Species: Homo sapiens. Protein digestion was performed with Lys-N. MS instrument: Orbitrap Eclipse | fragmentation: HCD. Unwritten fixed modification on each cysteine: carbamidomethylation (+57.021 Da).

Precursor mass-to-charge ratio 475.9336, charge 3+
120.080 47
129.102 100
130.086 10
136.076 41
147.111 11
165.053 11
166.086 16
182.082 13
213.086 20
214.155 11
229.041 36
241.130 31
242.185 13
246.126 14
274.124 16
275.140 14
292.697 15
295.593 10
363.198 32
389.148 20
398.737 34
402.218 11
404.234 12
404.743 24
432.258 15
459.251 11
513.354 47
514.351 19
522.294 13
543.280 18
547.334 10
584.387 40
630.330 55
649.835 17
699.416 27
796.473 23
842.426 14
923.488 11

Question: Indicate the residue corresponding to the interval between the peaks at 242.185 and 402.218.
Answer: The gap equals 160.033 and corresponds to cysteine (C) with carbamidomethylation, which has a residue mass of 160.031.

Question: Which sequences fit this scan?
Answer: KICLDPDAPRIK
Posterior probability: 0.99

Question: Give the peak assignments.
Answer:
mz,ion
147.11,y1
513.35,y4
584.39,y5
292.70,y5++
699.42,y6
796.47,y7
398.74,y7++
242.19,b2
402.22,b3
630.33,b5
129.10,y1-H2O
130.09,y1-NH3
389.15,CLD internal